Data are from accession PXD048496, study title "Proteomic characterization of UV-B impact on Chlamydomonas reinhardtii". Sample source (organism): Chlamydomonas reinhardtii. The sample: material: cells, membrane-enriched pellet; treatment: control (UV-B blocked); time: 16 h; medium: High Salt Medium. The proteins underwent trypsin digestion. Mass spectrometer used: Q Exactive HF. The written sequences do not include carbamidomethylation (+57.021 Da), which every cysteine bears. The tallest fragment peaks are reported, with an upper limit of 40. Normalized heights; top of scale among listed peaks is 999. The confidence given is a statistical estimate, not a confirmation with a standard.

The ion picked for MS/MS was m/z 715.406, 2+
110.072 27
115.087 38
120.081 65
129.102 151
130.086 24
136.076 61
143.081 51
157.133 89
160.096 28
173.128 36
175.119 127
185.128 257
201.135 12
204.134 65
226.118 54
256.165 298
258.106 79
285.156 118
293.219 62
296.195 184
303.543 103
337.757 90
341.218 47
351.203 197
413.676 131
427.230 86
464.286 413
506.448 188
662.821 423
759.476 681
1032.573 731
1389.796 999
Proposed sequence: IAAAADSAPVVIFGK
How sure: confident, 99%
Chemical formula: C66H108N16O19; Monoisotopic mass: 1428.7977 Da; Backbone bonds with an ion: 7 of 14; Protein match: Uncharacterized protein (CHLRE_13g584200v5, A8HU96); Organism: Chlamydomonas reinhardtii; Neutral mass: 1428.797 Da; Residues whose order the peaks leave open: I1-A2, D6-A8, P9-V11, G14-K15
Matched peaks: 1032.573 (y(10)), 759.476 (y(7)), 464.286 (y(4)), 256.165 (b(3)), 185.128 (b(2)), 351.203 (y(3)), 296.195 (internal PVV), 129.102 (y(1)-H2O), 285.156 (internal AAAA), 157.133 (a(2)), 258.106 (internal AAD), 204.134 (y(2)), 120.081 (imm. F), 143.081 (internal AA), 115.087 (internal AA-CO), 130.086 (y(1)-NH3)